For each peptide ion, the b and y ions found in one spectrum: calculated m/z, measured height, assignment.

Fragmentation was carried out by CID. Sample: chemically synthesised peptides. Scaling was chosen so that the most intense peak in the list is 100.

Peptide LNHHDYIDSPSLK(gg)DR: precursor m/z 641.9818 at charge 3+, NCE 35
mz[228.134]=2 "b2"
mz[290.146]=8 "y2"
mz[309.143]=2 "b5(2+)"
mz[323.188]=2 "y4(2+)"
mz[365.193]=4 "b3"
mz[366.704]=4 "y5(2+)"
mz[390.675]=19 "b6(2+)"
mz[415.230]=100 "y6(2+)"
mz[447.217]=31 "b7(2+)"
mz[458.746]=56 "y7(2+)"
mz[502.252]=6 "b4"
mz[504.730]=45 "b8(2+)"
mz[516.259]=10 "y8(2+)"
mz[532.284]=41 "y3"
mz[548.246]=74 "b9(2+)"
mz[572.801]=6 "y9(2+)"
mz[596.773]=11 "b10(2+)"
mz[617.279]=18 "b5"
mz[645.368]=6 "y4"
mz[654.333]=2 "y10(2+)"
mz[696.831]=11 "b12(2+)"
mz[711.847]=4 "y11(2+)"
mz[732.400]=38 "y5"
mz[780.342]=39 "b6"
mz[817.900]=8 "b13(2+)"
mz[829.453]=77 "y6"
mz[848.906]=20 "y13(2+)"
mz[875.413]=9 "b14(2+)"
mz[893.426]=17 "b7"
mz[905.927]=5 "y14(2+)"
mz[916.485]=24 "y7"
mz[1008.453]=27 "b8"
mz[1031.512]=23 "y8"
mz[1095.485]=17 "b9"
mz[1144.596]=1 "y9"

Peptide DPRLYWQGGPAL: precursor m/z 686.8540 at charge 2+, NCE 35
mz[300.192]=16 "y3"
mz[357.213]=7 "y4"
mz[369.188]=5 "b3"
mz[414.235]=18 "y5"
mz[482.272]=7 "b4"
mz[537.262]=5 "b9(2+)"
mz[542.293]=30 "y6"
mz[580.814]=2 "y10(2+)"
mz[585.788]=10 "b10(2+)"
mz[621.307]=100 "b11(2+)"
mz[629.341]=21 "y11(2+)"
mz[645.336]=29 "b5"
mz[728.373]=38 "y7"
mz[831.415]=31 "b6"
mz[891.436]=11 "y8"
mz[959.473]=44 "b7"
mz[1004.520]=8 "y9"
mz[1016.495]=14 "b8"
mz[1073.516]=31 "b9"
mz[1241.606]=2 "b11"

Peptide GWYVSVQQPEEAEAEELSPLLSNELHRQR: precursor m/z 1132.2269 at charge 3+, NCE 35
mz[407.171]=4 "b3"
mz[506.240]=3 "b4"
mz[520.273]=2 "y8(2+)"
mz[576.815]=2 "y9(2+)"
mz[593.272]=2 "b5"
mz[681.884]=8 "y11(2+)"
mz[692.340]=3 "b6"
mz[725.400]=5 "y12(2+)"
mz[781.942]=2 "y13(2+)"
mz[820.399]=3 "b7"
mz[838.464]=2 "y6"
mz[846.463]=2 "y14(2+)"
mz[910.984]=1 "y15(2+)"
mz[946.503]=4 "y16(2+)"
mz[948.457]=7 "b8"
mz[952.507]=2 "y7"
mz[1011.024]=2 "y17(2+)"
mz[1039.539]=3 "y8"
mz[1045.510]=4 "b9"
mz[1046.543]=7 "y18(2+)"
mz[1111.064]=10 "y19(2+)"
mz[1175.585]=3 "y20(2+)"
mz[1224.112]=100 "y21(2+)"
mz[1288.141]=31 "y22(2+)"
mz[1352.170]=42 "y23(2+)"
mz[1401.704]=16 "y24(2+)"
mz[1445.220]=48 "y25(2+)"
mz[1494.755]=10 "y26(2+)"
mz[1546.752]=1 "b27(2+)"
mz[1576.286]=4 "y27(2+)"

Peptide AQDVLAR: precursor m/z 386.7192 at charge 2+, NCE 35
mz[175.119]=2 "y1"
mz[200.103]=30 "b2"
mz[246.156]=6 "y2"
mz[315.130]=12 "b3"
mz[351.201]=6 "y6(2+)"
mz[359.240]=15 "y3"
mz[414.198]=6 "b4"
mz[458.309]=14 "y4"
mz[527.282]=3 "b5"
mz[573.336]=100 "y5"
mz[598.320]=2 "b6"

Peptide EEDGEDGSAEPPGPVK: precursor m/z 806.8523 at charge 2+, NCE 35
mz[400.255]=1 "y4"
mz[497.308]=3 "y5"
mz[560.183]=2 "b5"
mz[594.361]=100 "y6"
mz[675.210]=3 "b6"
mz[677.810]=4 "y14(2+)"
mz[723.404]=12 "y7"
mz[732.232]=1 "b7"
mz[794.441]=11 "y8"
mz[819.264]=1 "b8"
mz[881.473]=5 "y9"
mz[890.301]=5 "b9"
mz[938.494]=12 "y10"
mz[1019.344]=36 "b10"
mz[1053.521]=13 "y11"
mz[1239.585]=2 "y13"
mz[1270.471]=1 "b13"
mz[1354.612]=2 "y14"
mz[1466.592]=2 "b15"

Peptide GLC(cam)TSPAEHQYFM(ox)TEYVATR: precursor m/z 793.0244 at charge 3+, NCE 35
mz[276.167]=4 "y2"
mz[331.143]=13 "b3"
mz[347.204]=14 "y3"
mz[369.693]=6 "y6(2+)"
mz[420.217]=3 "y7(2+)"
mz[432.191]=7 "b4"
mz[446.272]=14 "y4"
mz[477.211]=3 "b9(2+)"
mz[493.734]=12 "y8(2+)"
mz[519.223]=10 "b5"
mz[541.240]=7 "b10(2+)"
mz[567.268]=26 "y9(2+)"
mz[609.336]=32 "y5"
mz[616.276]=7 "b6"
mz[622.772]=13 "b11(2+)"
mz[648.800]=9 "y10(2+)"
mz[687.313]=16 "b7"
mz[696.306]=13 "b12(2+)"
mz[712.829]=9 "y11(2+)"
mz[738.378]=25 "y6"
mz[769.824]=23 "b13(2+)"
mz[781.359]=32 "y12(2+)"
mz[816.356]=4 "b8"
mz[820.348]=10 "b14(2+)"
mz[839.426]=17 "y7"
mz[845.880]=3 "y13(2+)"
mz[881.399]=6 "y14(2+)"
mz[884.869]=14 "b15(2+)"
mz[929.925]=100 "y15(2+)"
mz[953.415]=3 "b9"
mz[966.401]=10 "b16(2+)"
mz[973.441]=57 "y16(2+)"
mz[986.461]=22 "y8"
mz[1015.935]=16 "b17(2+)"
mz[1023.965]=84 "y17(2+)"
mz[1051.453]=6 "b18(2+)"
mz[1081.473]=6 "b10"
mz[1101.977]=9 "b19(2+)"
mz[1103.980]=36 "y18(2+)"
mz[1133.530]=14 "y9"
mz[1160.522]=6 "y19(2+)"
mz[1244.536]=6 "b11"
mz[1296.593]=3 "y10"

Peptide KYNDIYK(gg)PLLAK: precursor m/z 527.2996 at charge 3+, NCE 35
mz[218.150]=4 "y2"
mz[271.189]=13 "y5(2+)"
mz[292.166]=1 "b2"
mz[317.663]=3 "b5(2+)"
mz[331.234]=6 "y3"
mz[392.258]=19 "y6(2+)"
mz[406.208]=16 "b3"
mz[444.318]=3 "y4"
mz[473.790]=48 "y7(2+)"
mz[520.264]=7 "b7(2+)"
mz[521.235]=14 "b4"
mz[530.332]=1 "y8(2+)"
mz[541.371]=100 "y5"
mz[568.790]=1 "b8(2+)"
mz[587.845]=3 "y9(2+)"
mz[625.332]=3 "b9(2+)"
mz[634.320]=30 "b5"
mz[644.867]=1 "y10(2+)"
mz[681.874]=5 "b10(2+)"
mz[717.393]=4 "b11(2+)"
mz[726.398]=10 "y11(2+)"
mz[783.509]=15 "y6"
mz[797.383]=23 "b6"
mz[946.572]=6 "y7"
mz[1039.521]=4 "b7"

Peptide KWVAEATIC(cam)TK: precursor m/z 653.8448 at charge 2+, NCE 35
mz[248.160]=5 "y2"
mz[315.182]=11 "b2"
mz[343.187]=2 "b6(2+)"
mz[408.191]=18 "y3"
mz[414.250]=13 "b3"
mz[485.287]=13 "b4"
mz[521.275]=11 "y4"
mz[580.792]=2 "b10(2+)"
mz[589.797]=8 "y10(2+)"
mz[614.330]=14 "b5"
mz[622.323]=20 "y5"
mz[685.367]=7 "b6"
mz[693.360]=34 "y6"
mz[786.414]=6 "b7"
mz[822.403]=32 "y7"
mz[893.440]=92 "y8"
mz[899.499]=14 "b8"
mz[992.508]=100 "y9"
mz[1059.529]=8 "b9"
mz[1160.577]=8 "b10"
mz[1178.587]=100 "y10"

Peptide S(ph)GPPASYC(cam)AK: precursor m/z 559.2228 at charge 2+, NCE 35
mz[218.150]=13 "y2"
mz[225.027]=8 "b2"
mz[314.642]=1 "y5(2+)"
mz[322.080]=11 "b3"
mz[350.160]=1 "y6(2+)"
mz[378.181]=42 "y3"
mz[398.687]=3 "y7(2+)"
mz[419.133]=12 "b4"
mz[447.213]=100 "y8(2+)"
mz[475.724]=10 "y9(2+)"
mz[490.170]=66 "b5"
mz[541.244]=93 "y4"
mz[577.202]=12 "b6"
mz[628.276]=92 "y5"
mz[699.313]=19 "y6"
mz[740.265]=10 "b7"
mz[796.366]=66 "y7"
mz[893.419]=2 "y8"
mz[900.296]=13 "b8"
mz[971.333]=33 "b9"

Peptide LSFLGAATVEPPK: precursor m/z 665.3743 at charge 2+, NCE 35
mz[244.166]=9 "y2"
mz[341.218]=100 "y3"
mz[348.192]=16 "b3"
mz[461.276]=18 "b4"
mz[470.261]=24 "y4"
mz[491.782]=1 "y10(2+)"
mz[518.297]=8 "b5"
mz[565.316]=30 "y11(2+)"
mz[569.329]=14 "y5"
mz[589.334]=12 "b6"
mz[608.832]=2 "y12(2+)"
mz[670.377]=5 "y6"
mz[741.414]=32 "y7"
mz[761.419]=6 "b8"
mz[812.451]=21 "y8"
mz[860.488]=10 "b9"
mz[869.473]=94 "y9"
mz[982.557]=16 "y10"
mz[989.530]=83 "b10"
mz[1086.583]=2 "b11"
mz[1129.625]=6 "y11"

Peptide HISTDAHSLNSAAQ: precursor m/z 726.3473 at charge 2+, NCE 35
mz[218.114]=3 "y2"
mz[289.151]=2 "y3"
mz[338.182]=8 "b3"
mz[376.183]=3 "y4"
mz[439.230]=3 "b4"
mz[490.226]=3 "y5"
mz[538.760]=3 "b10(2+)"
mz[554.257]=8 "b5"
mz[582.276]=6 "b11(2+)"
mz[603.310]=4 "y6"
mz[617.794]=25 "b12(2+)"
mz[625.294]=4 "b6"
mz[653.313]=100 "b13(2+)"
mz[690.342]=5 "y7"
mz[762.353]=9 "b7"
mz[827.401]=2 "y8"
mz[849.385]=3 "b8"
mz[898.438]=5 "y9"
mz[962.469]=10 "b9"
mz[1013.465]=3 "y10"
mz[1076.512]=7 "b10"
mz[1114.512]=9 "y11"
mz[1163.544]=3 "b11"
mz[1234.581]=10 "b12"
mz[1305.618]=15 "b13"

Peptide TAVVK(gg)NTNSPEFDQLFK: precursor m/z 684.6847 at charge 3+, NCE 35
mz[272.160]=11 "b3"
mz[294.181]=2 "y2"
mz[371.229]=9 "b4"
mz[399.213]=1 "y6(2+)"
mz[463.735]=2 "y7(2+)"
mz[471.754]=1 "b8(2+)"
mz[512.261]=34 "y8(2+)"
mz[515.270]=4 "b9(2+)"
mz[535.324]=4 "y4"
mz[555.777]=19 "y9(2+)"
mz[563.796]=1 "b10(2+)"
mz[612.798]=4 "y10(2+)"
mz[613.367]=13 "b5"
mz[628.318]=4 "b11(2+)"
mz[650.351]=4 "y5"
mz[663.322]=9 "y11(2+)"
mz[720.344]=16 "y12(2+)"
mz[727.410]=4 "b6"
mz[759.365]=3 "b13(2+)"
mz[797.419]=5 "y6"
mz[823.394]=3 "b14(2+)"
mz[828.457]=3 "b7"
mz[841.413]=58 "y13(2+)"
mz[879.936]=3 "b15(2+)"
mz[890.947]=96 "y14(2+)"
mz[926.462]=3 "y7"
mz[940.481]=100 "y15(2+)"
mz[942.500]=9 "b8"
mz[953.471]=3 "b16(2+)"
mz[976.000]=3 "y16(2+)"
mz[1023.515]=19 "y8"
mz[1029.532]=12 "b9"
mz[1110.547]=4 "y9"
mz[1224.589]=1 "y10"

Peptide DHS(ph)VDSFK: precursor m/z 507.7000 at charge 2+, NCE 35
mz[147.113]=3 "y1"
mz[253.093]=33 "b2"
mz[294.181]=7 "y2"
mz[381.213]=71 "y3"
mz[420.091]=3 "b3"
mz[450.187]=100 "y7(2+)"
mz[496.240]=13 "y4"
mz[519.160]=3 "b4"
mz[595.309]=12 "y5"
mz[634.187]=27 "b5"
mz[721.219]=2 "b6"
mz[762.307]=32 "y6"
mz[868.287]=3 "b7"

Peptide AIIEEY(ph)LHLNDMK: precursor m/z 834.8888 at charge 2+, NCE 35
mz[278.153]=18 "y2"
mz[298.213]=4 "b3"
mz[379.187]=1 "y6(2+)"
mz[393.180]=5 "y3"
mz[427.255]=6 "b4"
mz[435.729]=2 "y7(2+)"
mz[507.223]=18 "y4"
mz[525.239]=1 "b8(2+)"
mz[556.298]=5 "b5"
mz[557.244]=3 "y8(2+)"
mz[620.307]=28 "y5"
mz[621.765]=11 "y9(2+)"
mz[638.802]=4 "b10(2+)"
mz[686.286]=18 "y10(2+)"
mz[696.316]=13 "b11(2+)"
mz[742.828]=100 "y11(2+)"
mz[757.366]=39 "y6"
mz[761.836]=6 "b12(2+)"
mz[799.327]=26 "b6"
mz[870.450]=20 "y7"
mz[912.411]=13 "b7"
mz[1049.470]=21 "b8"
mz[1113.480]=23 "y8"
mz[1162.554]=20 "b9"
mz[1242.522]=22 "y9"
mz[1276.597]=11 "b10"
mz[1371.565]=5 "y10"
mz[1391.624]=41 "b11"
mz[1484.649]=5 "y11"
mz[1522.665]=13 "b12"